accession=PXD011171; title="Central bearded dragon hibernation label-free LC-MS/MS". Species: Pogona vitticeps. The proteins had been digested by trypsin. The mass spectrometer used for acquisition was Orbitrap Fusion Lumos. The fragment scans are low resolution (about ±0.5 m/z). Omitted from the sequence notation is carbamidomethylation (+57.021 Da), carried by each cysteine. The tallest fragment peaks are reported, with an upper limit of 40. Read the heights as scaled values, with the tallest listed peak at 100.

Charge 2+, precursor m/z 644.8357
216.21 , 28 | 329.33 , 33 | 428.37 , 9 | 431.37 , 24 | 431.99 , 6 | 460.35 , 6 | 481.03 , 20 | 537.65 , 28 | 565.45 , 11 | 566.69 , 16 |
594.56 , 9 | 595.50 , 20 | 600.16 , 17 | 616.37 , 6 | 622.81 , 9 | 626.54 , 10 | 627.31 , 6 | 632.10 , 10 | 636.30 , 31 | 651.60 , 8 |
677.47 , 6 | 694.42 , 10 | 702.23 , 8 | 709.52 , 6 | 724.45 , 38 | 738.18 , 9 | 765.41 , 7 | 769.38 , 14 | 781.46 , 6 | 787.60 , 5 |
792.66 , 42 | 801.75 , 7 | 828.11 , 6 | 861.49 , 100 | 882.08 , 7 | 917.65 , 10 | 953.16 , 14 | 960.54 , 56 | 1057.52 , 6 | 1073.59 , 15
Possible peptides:
- TNIVHESYIGR, high
PTMs: none
Chemical formula: C56H89N17O18
Explained intensity: 66%
Bond coverage: 8 of 10
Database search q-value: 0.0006
Protein: Myelin-associated glycoprotein isoform X1 (MAG, A0ABM5ERB8)
Location: 79-89
Taxon: Pogona vitticeps
Stretches of unproven order: Y8-I9, G10-R11
Fragment ions: 595.50: y5+ | 724.45: y6+ | 861.49: y7+ | 431.37: y7++ | 960.54: y8+ | 481.03: y8++ | 1073.59: y9+ | 537.65: y9++ | 594.56: y10++ | 216.21: b2+ | 329.33: b3+ | 428.37: b4+ | 565.45: b5+ | 694.42: b6+ | 781.46: b7+ | 1057.52: b9+ | 677.47: b6-NH3+ | 636.30: parent-H2O++